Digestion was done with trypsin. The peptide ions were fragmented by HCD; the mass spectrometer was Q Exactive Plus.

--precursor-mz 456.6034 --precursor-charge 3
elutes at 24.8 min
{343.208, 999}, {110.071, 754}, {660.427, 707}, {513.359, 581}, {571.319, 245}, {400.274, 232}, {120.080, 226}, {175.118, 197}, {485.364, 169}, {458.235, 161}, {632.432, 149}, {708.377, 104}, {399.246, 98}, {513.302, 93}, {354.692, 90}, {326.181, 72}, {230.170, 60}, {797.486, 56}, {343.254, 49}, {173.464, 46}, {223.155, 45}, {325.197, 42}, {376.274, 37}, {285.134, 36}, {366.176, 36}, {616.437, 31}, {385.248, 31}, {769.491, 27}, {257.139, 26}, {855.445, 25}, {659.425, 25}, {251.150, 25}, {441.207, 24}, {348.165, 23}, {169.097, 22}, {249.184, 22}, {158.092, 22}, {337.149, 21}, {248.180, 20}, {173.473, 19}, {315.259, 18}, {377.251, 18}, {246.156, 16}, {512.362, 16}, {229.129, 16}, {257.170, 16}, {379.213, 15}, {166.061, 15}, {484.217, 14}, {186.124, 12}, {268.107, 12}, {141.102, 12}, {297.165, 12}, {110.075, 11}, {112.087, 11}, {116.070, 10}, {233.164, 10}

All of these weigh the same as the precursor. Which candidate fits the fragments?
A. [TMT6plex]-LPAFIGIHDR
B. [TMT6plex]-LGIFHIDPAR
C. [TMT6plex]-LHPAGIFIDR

[TMT6plex]-LGIFHIDPAR, choice B. Series b and y, matched ions: 2 for A, 15 for B and 2 for C.

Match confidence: firm, 99%
Peak identities: immonium H (110.07) | immonium R-NH3 (112.09) | immonium F (120.08) | internal PA-CO (141.10) | y1-NH3 (158.09) | internal PA (169.10) | y1 (175.12) | internal HI-CO (223.16) | y2-NH3 (229.13) | cleaved tag (230.17) | y2 (246.16) | internal HI (251.15) | internal FH-CO (257.14) | internal FH (285.13) | a1 (315.26) | y3-H2O (325.20) | y3-NH3 (326.18) | y3 (343.21) | b1 (343.25) | y6++ (354.69) | internal HID (366.18) | b5++ (399.25) | b2 (400.27) | y4-NH3 (441.21) | y4 (458.24) | a3 (485.36) | b7++ (513.30) | b3 (513.36) | y5 (571.32) | a4 (632.43) | b4 (660.43) | y6 (708.38) | a5 (769.49) | b5 (797.49) | y7 (855.45)